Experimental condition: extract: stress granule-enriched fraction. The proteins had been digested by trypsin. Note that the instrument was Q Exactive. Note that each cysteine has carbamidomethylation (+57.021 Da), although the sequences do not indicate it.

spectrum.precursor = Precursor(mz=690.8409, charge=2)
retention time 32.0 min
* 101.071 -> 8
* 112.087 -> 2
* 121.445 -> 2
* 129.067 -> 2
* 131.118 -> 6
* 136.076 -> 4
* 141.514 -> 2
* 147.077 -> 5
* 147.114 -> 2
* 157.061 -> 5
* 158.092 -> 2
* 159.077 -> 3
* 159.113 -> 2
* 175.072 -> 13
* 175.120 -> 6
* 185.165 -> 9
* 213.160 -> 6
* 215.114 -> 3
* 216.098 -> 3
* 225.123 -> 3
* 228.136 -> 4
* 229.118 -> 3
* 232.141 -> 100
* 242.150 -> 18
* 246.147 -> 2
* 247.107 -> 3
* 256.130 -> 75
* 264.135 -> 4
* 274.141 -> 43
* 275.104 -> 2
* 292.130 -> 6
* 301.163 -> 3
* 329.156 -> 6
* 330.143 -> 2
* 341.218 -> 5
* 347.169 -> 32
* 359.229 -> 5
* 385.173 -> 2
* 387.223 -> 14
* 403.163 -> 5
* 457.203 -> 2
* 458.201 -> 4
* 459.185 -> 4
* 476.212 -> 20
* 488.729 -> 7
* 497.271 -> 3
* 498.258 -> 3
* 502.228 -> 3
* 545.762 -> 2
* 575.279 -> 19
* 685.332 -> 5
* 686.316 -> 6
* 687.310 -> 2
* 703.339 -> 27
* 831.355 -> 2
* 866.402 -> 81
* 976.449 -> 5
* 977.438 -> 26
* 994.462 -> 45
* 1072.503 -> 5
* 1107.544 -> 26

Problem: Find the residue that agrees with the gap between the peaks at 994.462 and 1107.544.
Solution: A residue mass of 113.084, that of leucine or isoleucine (L/I), matches the observed gap of 113.082.

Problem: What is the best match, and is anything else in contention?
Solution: SSVLQYQVEN(deam)GR
Match confidence: 0.99

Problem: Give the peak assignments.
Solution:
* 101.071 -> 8 [immonium Q]
* 112.087 -> 2 [immonium R-NH3]
* 121.445 -> 2 [unknown]
* 129.067 -> 2 [unknown]
* 131.118 -> 6 [unknown]
* 136.076 -> 4 [immonium Y]
* 141.514 -> 2 [unknown]
* 147.077 -> 5 [a2+]
* 147.114 -> 2 [unknown]
* 157.061 -> 5 [b2-H2O+]
* 158.092 -> 2 [y1-NH3+]
* 159.077 -> 3 [unknown]
* 159.113 -> 2 [unknown]
* 175.072 -> 13 [b2+]
* 175.120 -> 6 [y1+]
* 185.165 -> 9 [int VL-CO]
* 213.160 -> 6 [int VL]
* 215.114 -> 3 [y2-NH3+]
* 216.098 -> 3 [unknown]
* 225.123 -> 3 [unknown]
* 228.136 -> 4 [int QV]
* 229.118 -> 3 [int VE]
* 232.141 -> 100 [y2+]
* 242.150 -> 18 [int LQ]
* 246.147 -> 2 [a3+]
* 247.107 -> 3 [unknown]
* 256.130 -> 75 [b3-H2O+]
* 264.135 -> 4 [int QY-CO]
* 274.141 -> 43 [b3+]
* 275.104 -> 2 [unknown]
* 292.130 -> 6 [int QY]
* 301.163 -> 3 [unknown]
* 329.156 -> 6 [y3-H2O+]
* 330.143 -> 2 [y3-NH3+]
* 341.218 -> 5 [int VLQ]
* 347.169 -> 32 [y3+]
* 359.229 -> 5 [a4+]
* 385.173 -> 2 [unknown]
* 387.223 -> 14 [b4+]
* 403.163 -> 5 [unknown]
* 457.203 -> 2 [unknown]
* 458.201 -> 4 [y4-H2O+]
* 459.185 -> 4 [y4-NH3+]
* 476.212 -> 20 [y4+]
* 488.729 -> 7 [y8-H2O++]
* 497.271 -> 3 [b5-H2O+]
* 498.258 -> 3 [b5-NH3+]
* 502.228 -> 3 [unknown]
* 545.762 -> 2 [y9-NH3++]
* 575.279 -> 19 [y5+]
* 685.332 -> 5 [y6-H2O+]
* 686.316 -> 6 [y6-NH3+]
* 687.310 -> 2 [unknown]
* 703.339 -> 27 [y6+]
* 831.355 -> 2 [unknown]
* 866.402 -> 81 [y7+]
* 976.449 -> 5 [y8-H2O+]
* 977.438 -> 26 [y8-NH3+]
* 994.462 -> 45 [y8+]
* 1072.503 -> 5 [unknown]
* 1107.544 -> 26 [y9+]